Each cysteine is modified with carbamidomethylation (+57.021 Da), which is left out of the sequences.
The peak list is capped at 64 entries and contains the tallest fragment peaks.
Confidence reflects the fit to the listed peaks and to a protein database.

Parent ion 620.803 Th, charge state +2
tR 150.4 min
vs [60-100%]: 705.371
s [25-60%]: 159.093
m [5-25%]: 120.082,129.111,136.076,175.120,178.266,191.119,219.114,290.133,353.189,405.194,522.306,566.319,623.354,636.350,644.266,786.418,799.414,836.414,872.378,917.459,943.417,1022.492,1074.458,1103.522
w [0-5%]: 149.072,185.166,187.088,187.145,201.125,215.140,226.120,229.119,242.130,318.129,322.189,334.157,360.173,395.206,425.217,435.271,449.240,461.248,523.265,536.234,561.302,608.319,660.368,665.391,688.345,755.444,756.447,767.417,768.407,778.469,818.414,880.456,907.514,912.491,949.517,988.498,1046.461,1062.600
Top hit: AFWMPFTANR
Confidence in the match: 0.99
Close rivals: none
Chemical formula: C59H81N15O13S; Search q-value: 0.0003; Precursor neutral mass: 1239.591 Da
Marked peaks: 120.082 Imm-F; 159.093 Imm-W; 175.120 y(1); 191.119 a(2); 219.114 b(2); 290.133 int WM-CO; 318.129 int WM; 334.157 int FW; 353.189 y(6)++; 405.194 b(3); 461.248 y(4); 536.234 b(4); 608.319 y(5); 688.345 y(6)-NH3; 705.371 y(6); 836.414 y(7); 1022.492 y(8)

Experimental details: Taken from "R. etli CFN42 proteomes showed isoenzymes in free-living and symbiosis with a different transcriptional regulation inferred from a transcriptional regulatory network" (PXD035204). Sampled organism(s): Rhizobium etli CFN 42. Sample conditions: strain: CFN42; material: bacteroids from root nodules; setting: symbiosis with Phaseolus vulgaris; time: 18 days post-inoculation. The protein sample was treated with trypsin for digestion. The instrument was LTQ, and the fragmentation method was HCD.